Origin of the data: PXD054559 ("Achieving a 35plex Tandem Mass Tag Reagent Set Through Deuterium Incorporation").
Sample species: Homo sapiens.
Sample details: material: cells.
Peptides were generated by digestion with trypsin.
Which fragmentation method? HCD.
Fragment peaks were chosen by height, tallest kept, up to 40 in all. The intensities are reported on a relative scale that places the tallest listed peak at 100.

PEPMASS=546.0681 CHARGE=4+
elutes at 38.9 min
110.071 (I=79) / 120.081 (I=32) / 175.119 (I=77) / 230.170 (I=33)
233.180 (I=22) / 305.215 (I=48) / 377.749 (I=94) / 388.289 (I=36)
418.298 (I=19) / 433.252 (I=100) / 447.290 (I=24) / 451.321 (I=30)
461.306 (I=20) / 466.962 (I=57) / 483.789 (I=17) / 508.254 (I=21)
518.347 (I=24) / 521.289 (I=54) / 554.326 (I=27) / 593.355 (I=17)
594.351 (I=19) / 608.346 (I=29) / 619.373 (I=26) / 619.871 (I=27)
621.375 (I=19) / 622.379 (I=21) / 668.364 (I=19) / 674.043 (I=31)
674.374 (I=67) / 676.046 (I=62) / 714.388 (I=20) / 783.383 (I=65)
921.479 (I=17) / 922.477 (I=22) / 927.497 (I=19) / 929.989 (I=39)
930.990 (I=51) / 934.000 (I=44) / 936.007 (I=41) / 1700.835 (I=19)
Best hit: (+304.21)-TDFDK(+304.21)PDFK(+304.21)R
Certainty: confident, 99%
Alternatives: nothing close
Modifications: a TMTpro tag on the N-terminus, a TMTpro tag on K5 and a TMTpro tag on K9
Molecular formula: C81[13C]21H160N18[15N]6O27
Calculated mass: 2180.2411 Da
Mass error: +1.0 ppm
Intensity explained: 36%
Protein match: S1 RNA-binding domain-containing protein 1 (SRBD1, Q8N5C6)
Organism: Homo sapiens
Neutral mass: 2180.243 Da
Order not shown by the fragments: T1-D2, P6-D7, F8-K9
Matched peaks:
- imm F, 120.081
- y1, 175.119
- cleaved tag, 305.215
- y3^2+, 377.749
- y6^3+, 466.962
- y5^2+, 483.789
- b2, 521.289
- y8^3+, 554.326
- b5^2+, 608.346
- b3, 668.364
- b7^2+, 714.388
- b4, 783.383